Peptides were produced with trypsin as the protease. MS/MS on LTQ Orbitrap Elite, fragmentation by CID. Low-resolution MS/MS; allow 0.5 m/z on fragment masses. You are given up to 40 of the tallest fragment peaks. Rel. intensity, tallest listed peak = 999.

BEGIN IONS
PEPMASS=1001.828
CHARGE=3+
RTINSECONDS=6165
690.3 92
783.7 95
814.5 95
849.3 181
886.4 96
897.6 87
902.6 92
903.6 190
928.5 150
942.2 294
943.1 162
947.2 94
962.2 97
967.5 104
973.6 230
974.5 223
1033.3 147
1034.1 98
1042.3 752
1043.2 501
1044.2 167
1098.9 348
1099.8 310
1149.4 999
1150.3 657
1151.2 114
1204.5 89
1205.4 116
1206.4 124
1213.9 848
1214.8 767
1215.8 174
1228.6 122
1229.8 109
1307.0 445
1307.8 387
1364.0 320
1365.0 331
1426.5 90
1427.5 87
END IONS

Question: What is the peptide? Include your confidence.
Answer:
* YNNWETIEAWIQQVANDNPDLVSKR, probability 0.99

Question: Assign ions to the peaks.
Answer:
1149.4 y20 2+
1213.9 y21 2+
1042.3 y18 2+
1307.0 y22 2+
1098.9 y19 2+
1364.0 y23 2+
942.2 y16 2+
849.3 y15 2+
928.5 y8
1228.6 y11
1229.8 y11 isotope
814.5 y7
690.3 b5-NH3